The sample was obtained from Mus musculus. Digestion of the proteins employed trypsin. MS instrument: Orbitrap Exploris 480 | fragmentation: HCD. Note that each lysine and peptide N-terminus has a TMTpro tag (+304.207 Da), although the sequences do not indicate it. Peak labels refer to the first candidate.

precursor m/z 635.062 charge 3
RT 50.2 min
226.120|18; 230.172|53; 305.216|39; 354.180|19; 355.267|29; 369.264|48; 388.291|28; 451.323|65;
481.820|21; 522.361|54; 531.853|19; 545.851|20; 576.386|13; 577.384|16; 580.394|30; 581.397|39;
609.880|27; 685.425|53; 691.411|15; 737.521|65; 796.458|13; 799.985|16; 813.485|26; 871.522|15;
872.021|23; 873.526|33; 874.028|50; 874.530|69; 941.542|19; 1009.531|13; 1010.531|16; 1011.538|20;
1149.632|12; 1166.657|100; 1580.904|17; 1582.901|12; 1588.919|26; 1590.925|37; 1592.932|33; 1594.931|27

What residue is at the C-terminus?
K (lysine).

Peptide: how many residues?
The peptide has 8 residues.

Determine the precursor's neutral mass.
1902.164 Da, obtained as 3 × (m/z − 1.00728).

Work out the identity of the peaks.
y7 at 1166.657, b1 at 737.521, y1 at 451.323, y2 at 522.361, y3 at 685.425, b1²⁺ at 369.264, cleaved tag at 305.216, b5²⁺ at 609.880, y4 at 813.485, b3²⁺ at 481.820, b4²⁺ at 545.851, internal PQQ at 354.180, y5 at 941.542, internal PQ at 226.120, b6²⁺ at 691.411, y4-NH3 at 796.458, y7-NH3 at 1149.632

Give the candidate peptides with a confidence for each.
KPQQQYAK [99%]

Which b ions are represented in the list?
b1, b3, b4, b5 and b6.